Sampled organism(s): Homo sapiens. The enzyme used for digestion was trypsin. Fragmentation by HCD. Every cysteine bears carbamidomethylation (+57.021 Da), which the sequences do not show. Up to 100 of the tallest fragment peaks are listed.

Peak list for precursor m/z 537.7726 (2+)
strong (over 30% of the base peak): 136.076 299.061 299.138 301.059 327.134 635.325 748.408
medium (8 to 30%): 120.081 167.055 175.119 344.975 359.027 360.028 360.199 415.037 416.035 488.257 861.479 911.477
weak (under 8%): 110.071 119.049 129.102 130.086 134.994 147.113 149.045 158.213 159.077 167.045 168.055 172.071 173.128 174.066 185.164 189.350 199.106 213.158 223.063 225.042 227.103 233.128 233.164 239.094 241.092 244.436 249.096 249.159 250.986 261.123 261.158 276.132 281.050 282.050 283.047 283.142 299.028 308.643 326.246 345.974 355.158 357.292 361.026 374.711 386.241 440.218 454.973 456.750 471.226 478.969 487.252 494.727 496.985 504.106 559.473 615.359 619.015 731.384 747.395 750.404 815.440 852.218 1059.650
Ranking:
  YYLFQGQR | 0.99
Modified residues: none | Protein: Polyamine-transporting ATPase 13A2 (ATP13A2, Q9NQ11) | Protein's organism: Homo sapiens | Stretches of unproven order: G6-Q7
Matched peaks:
mz,ion
120.08,immonium F
136.08,immonium Y
175.12,y1
233.16,internal LF-CO
261.16,internal LF
276.13,internal FQ
299.14,a2
327.13,b2
360.20,y3
374.71,y6++
440.22,b3
471.23,y4-NH3
488.26,y4
635.33,y5
731.38,y6-NH3
748.41,y6
911.48,y7